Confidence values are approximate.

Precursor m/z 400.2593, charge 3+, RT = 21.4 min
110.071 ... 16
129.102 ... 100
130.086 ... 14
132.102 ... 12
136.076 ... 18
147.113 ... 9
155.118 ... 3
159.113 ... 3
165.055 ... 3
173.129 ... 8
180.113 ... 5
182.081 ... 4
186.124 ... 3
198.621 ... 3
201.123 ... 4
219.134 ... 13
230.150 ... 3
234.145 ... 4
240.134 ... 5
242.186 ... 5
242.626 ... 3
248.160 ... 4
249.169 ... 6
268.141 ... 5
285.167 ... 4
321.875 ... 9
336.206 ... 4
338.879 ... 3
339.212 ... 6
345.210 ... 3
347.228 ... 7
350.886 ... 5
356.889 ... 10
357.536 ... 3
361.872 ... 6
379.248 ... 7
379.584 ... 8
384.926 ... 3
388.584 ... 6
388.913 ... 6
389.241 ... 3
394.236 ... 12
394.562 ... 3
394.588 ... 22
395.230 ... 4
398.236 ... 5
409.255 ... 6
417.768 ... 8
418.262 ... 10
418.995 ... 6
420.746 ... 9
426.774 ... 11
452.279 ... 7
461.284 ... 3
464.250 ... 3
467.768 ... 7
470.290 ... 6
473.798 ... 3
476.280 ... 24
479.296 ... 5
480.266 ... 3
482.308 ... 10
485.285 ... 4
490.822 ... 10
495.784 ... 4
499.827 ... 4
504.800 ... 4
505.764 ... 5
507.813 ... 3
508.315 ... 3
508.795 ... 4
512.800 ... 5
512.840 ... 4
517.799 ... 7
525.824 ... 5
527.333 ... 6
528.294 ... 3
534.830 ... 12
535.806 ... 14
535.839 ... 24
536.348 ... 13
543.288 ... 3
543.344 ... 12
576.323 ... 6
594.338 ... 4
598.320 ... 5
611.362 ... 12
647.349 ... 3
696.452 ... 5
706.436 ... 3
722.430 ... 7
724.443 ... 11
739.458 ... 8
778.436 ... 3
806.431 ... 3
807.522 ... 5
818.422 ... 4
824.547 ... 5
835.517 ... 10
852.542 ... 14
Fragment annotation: y1 +L = 132.102 | y2 +S = 219.134 | y3 +K = 347.228 | y9(2+) = 535.839 | b5 = 611.362 | b6 +K = 739.458 | b7 +L = 852.542 | b7(2+) = 426.774 | b8(2+) +K = 490.822 | y2-18 = 201.123 | b2-17 = 240.134 | b3-17(2+) = 198.621 | b5-17 = 594.338 | b6-17 = 722.430 | b7-17 = 835.517 | b7-18(2+) = 417.768 | b7-17(2+) = 418.262 | b8-17(2+) = 482.308 | b9-17(2+) = 525.824 | a7 = 824.547 | p-17(3+) = 394.588
Top hit: KQRPTKLKSL (very high, 99%)
Mods: none
Intensity explained: 26%
Bond coverage: 6 of 9
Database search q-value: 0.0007
Order not shown by the fragments: Q2-T5

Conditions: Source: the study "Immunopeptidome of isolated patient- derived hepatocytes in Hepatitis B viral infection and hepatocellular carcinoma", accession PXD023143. Sample organism: Homo sapiens. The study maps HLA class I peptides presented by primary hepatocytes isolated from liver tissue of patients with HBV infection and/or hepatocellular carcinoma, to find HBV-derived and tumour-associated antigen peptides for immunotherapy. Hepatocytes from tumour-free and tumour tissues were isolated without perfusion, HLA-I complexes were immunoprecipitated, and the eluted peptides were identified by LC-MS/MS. Recorded for this sample: extract: HLA-I bound peptides (immunoprecipitation). Measurement was carried out with no protease digestion. Which instrument and fragmentation? Orbitrap Fusion Lumos and HCD.